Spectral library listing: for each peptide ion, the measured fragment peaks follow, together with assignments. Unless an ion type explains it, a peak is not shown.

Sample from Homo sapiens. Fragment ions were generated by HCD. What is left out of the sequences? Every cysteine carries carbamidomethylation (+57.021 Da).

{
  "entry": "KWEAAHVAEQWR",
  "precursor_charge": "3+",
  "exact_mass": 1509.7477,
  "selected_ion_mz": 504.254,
  "mz": [1196.572,1067.535,996.499,925.460,788.402,723.354,691.831,689.334,683.319,618.297,598.793,589.787,586.296,569.268,567.265,558.301,534.271,498.753,498.235,489.255,472.231,463.234,458.203,409.182,387.165,362.181,361.197,353.668,344.171,329.146,316.128,298.154,280.140,237.134,209.139,209.103,201.087,175.118,159.091,158.092,110.071],
  "intensity": [420,850,752,1611,5239,1439,1259,10000,1334,2382,930,954,2761,1160,591,559,669,515,335,1326,368,1503,379,613,855,1975,456,1093,800,359,900,565,674,470,498,478,422,1980,2021,534,4019],
  "label": ["y10","y9","y8","y7","y6","b6","y11 2+","y5","y11-NH3 2+","y4","y10 2+","y10-H2O 2+","b5","b5-NH3","b10-NH3 2+","a5","y9 2+","y8 2+","b4-NH3","y3","y3-NH3","y7 2+","int(WEAA)","int(EAAH)","int(WEA)","b6 2+","y2","b6-NH3 2+","y2-NH3","int(AEQ)","int(WE)","b2-NH3","int(AAH)","int(HV)","int(HV-CO)","int(AH)","int(EA)","y1","immonium W","b2 2+","immonium H"]
}
P(correct): 99%

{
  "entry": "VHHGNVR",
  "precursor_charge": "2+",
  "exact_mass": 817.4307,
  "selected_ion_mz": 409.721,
  "mz": [719.370,582.311,565.284,445.252,428.226,400.717,388.230,374.194,371.204,360.188,356.183,309.131,291.659,275.125,274.188,257.161,247.129,237.135,209.140,195.088,175.119,172.072,158.092,110.072],
  "intensity": [533,10000,648,3567,155,264,171,298,151,2974,433,201,2495,454,159,127,113,3450,986,210,715,121,146,2522],
  "label": ["y6","y5","y5-NH3","y4","y4-NH3","precursor-H2O 2+","y3","b3","y3-NH3","y6 2+","b3-H2O","int(HGN)","y5 2+","int(HH)","y2","y2-NH3","int(HH-CO)","b2","a2","int(HG)","y1","int(GN)","y1-NH3","immonium H"]
}
P(correct): 99%

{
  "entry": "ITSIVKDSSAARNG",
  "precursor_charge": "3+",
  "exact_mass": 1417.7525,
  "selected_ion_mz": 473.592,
  "mz": [1004.513,905.445,777.350,760.322,759.339,662.323,602.817,575.291,502.760,488.260,453.226,417.221,346.185,329.157,302.172,284.161,244.130,228.171,215.139,201.124,197.129,189.087,187.145,173.129,161.093,143.082,115.087,112.088],
  "intensity": [3513,7096,10000,307,536,6649,1613,1977,1523,1475,3696,1684,340,302,1440,4478,310,1559,2116,3936,1101,1281,4577,6197,362,345,457,333],
  "label": ["y10","y9","y8","y8-NH3","y8-H2O","y7","y12 2+","y6","y10 2+","y5","y9 2+","y4","y3","y3-NH3","b3","b3-H2O","int(KD)","int(VK)","b2","int(SI)","b2-H2O","int(TS)","a2","int(SI-CO)","int(TS-CO)","int(AA)","int(AA-CO)","immonium R-NH3"]
}
P(correct): 99%